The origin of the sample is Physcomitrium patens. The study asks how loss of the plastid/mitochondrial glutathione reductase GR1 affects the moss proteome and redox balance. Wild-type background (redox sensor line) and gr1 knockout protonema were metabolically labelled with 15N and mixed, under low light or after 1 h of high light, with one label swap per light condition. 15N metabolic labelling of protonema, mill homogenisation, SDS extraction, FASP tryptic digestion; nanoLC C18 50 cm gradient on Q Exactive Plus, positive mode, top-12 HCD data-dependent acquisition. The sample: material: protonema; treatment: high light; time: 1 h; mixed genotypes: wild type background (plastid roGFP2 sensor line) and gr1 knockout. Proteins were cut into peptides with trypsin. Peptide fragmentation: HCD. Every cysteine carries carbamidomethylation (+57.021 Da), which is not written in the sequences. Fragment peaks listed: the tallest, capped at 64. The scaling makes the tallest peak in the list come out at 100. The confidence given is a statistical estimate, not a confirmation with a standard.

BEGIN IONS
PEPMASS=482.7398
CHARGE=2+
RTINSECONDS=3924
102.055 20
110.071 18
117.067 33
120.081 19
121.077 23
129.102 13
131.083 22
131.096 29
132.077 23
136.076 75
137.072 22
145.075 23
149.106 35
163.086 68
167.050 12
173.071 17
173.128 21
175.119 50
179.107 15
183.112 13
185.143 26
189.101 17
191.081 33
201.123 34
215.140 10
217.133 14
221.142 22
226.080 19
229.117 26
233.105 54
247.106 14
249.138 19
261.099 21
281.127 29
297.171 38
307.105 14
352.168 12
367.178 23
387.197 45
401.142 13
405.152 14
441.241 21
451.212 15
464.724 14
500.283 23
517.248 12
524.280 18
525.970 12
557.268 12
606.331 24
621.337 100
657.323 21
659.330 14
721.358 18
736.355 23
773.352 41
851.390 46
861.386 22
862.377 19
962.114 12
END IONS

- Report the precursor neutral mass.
  M = (m/z − 1.00728) × 2 = 963.465 Da.

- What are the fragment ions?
  136.076,immonium Y
175.119,y1
201.123,a2
229.117,b2
524.280,y4
621.337,y5
736.355,y6
851.390,y7

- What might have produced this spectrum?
  IDDPSYVR, 98%

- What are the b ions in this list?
  b2.

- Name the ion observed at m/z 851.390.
  m/z 851.390 represents y7, namely the last 7 residues (DDPSYVR), charge 1+.